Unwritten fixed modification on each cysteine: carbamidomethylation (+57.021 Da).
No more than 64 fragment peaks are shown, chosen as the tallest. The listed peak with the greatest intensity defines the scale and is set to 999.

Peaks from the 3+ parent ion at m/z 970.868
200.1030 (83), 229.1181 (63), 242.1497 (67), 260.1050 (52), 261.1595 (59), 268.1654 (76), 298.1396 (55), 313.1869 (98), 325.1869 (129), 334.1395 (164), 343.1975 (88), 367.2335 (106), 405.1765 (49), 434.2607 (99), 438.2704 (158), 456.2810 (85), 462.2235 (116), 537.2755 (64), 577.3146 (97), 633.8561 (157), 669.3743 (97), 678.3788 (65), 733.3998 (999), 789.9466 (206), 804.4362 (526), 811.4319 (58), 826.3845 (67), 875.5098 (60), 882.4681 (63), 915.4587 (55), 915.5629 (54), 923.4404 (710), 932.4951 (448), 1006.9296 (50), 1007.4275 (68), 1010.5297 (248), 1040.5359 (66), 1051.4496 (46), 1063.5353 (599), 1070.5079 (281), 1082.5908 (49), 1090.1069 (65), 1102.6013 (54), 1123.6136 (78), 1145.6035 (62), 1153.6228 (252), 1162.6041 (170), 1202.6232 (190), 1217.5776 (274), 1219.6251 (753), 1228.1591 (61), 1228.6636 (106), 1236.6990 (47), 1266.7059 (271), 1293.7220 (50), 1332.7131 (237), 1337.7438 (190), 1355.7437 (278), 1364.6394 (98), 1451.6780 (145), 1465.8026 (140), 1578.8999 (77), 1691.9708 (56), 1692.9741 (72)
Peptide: ALASIPSRDELIAQLLGVMQAPVSGFAR
How sure: 0.65
Close rivals: ALASIPSRDELLAQLLGVMQAPVSGFAR (0.35)
Leucine and isoleucine cannot be told apart here.
Peak identities, taking the likeliest candidate:
200.10  int. AQ
242.15  int. QL
260.11  int. MQ
268.17  int. APV
313.19  int. IAQ
325.19  b4-H2O
343.20  b4
438.27  b5-H2O
456.28  b5
537.28  y5
577.31  b11++
633.86  b12++
669.37  b13++
733.40  y7
789.95  b15++
804.44  y8
932.50  y9
1040.54  b10
1063.54  y10
1153.62  b11
1162.60  y11
1219.63  y12
1228.16  y23++
1228.66  y23++ isotope
1266.71  b12
1332.71  y13
1337.74  b13
1465.80  b14
1691.97  b16
1692.97  b16 isotope

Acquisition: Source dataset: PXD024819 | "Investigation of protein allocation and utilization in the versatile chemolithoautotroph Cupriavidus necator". Species sampled: Cupriavidus necator H16. Recorded for this sample: strain: H16 (DSM 428); genome: GCA_000009285.2; material: whole cells; setting: chemostat steady state; medium: minimal medium, ammonium limitation (fructose carbon source); dilution rate: 0.25 per hour. Proteins were cut into peptides with trypsin. Measured on Q Exactive HF (HCD).